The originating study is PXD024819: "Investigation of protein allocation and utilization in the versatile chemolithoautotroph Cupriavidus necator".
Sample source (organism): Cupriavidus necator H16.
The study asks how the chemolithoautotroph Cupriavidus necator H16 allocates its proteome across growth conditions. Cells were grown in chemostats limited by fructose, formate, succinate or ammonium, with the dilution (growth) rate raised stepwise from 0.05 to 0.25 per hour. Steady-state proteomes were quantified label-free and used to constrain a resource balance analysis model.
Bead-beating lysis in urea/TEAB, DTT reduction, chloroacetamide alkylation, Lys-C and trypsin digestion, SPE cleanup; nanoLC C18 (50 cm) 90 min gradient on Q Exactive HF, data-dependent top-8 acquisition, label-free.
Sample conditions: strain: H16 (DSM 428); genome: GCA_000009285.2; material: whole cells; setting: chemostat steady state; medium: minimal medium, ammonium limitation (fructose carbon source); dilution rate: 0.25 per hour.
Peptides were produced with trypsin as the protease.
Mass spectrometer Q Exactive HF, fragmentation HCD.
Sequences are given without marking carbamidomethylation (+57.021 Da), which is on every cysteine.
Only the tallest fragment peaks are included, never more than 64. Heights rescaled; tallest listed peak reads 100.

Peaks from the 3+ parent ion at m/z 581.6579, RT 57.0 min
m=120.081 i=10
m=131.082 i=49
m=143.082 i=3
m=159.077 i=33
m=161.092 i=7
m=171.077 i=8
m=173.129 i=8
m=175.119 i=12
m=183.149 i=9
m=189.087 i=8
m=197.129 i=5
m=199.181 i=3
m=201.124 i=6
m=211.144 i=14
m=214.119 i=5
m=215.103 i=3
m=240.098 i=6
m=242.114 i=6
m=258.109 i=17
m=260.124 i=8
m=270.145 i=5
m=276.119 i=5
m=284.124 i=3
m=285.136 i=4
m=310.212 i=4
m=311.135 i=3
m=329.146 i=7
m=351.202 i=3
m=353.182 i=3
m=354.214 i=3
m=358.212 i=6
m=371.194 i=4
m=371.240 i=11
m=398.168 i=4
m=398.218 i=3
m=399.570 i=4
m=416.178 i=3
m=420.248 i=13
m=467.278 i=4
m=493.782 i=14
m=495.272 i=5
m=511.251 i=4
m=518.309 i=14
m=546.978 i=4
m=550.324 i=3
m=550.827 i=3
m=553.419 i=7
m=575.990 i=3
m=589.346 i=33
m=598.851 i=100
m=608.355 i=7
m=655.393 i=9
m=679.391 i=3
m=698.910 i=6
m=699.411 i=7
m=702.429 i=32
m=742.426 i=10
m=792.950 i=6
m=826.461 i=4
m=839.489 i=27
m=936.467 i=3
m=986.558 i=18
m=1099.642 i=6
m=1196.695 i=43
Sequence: SATSSIPLFHLAFPVR - 99%
Modifications: none | Theoretical neutral mass: 1741.9515 Da | Share of listed intensity explained: 88% | Bonds covered: 13 of 15 | Organism: Cupriavidus necator
Marked peaks:
120.081,imm. F
131.082,a2
159.077,b2
161.092,int TS-CO
171.077,int TS-H2O
173.129,int SI-CO
175.119,y1
183.149,int IP-CO
189.087,int TS
197.129,int PV
201.124,int SI
211.144,int IP
242.114,b3-H2O
258.109,int TSS-H2O
260.124,b3
276.119,int TSS
285.136,int FH
329.146,b4-H2O
354.214,y3-NH3
358.212,int PLF
371.240,y3
398.218,int LFH
416.178,b5-H2O
420.248,y7²⁺
493.782,y8²⁺
495.272,int PLFH
518.309,y4
550.324,y9²⁺
550.827,y9²⁺ M+1
589.346,y5
598.851,y10²⁺
608.355,int PLFHL
655.393,y11²⁺
679.391,int PLFHLA
698.910,y12²⁺
699.411,y12²⁺ M+1
702.429,y6
742.426,y13²⁺
792.950,y14²⁺
839.489,y7
986.558,y8
1099.642,y9
1196.695,y10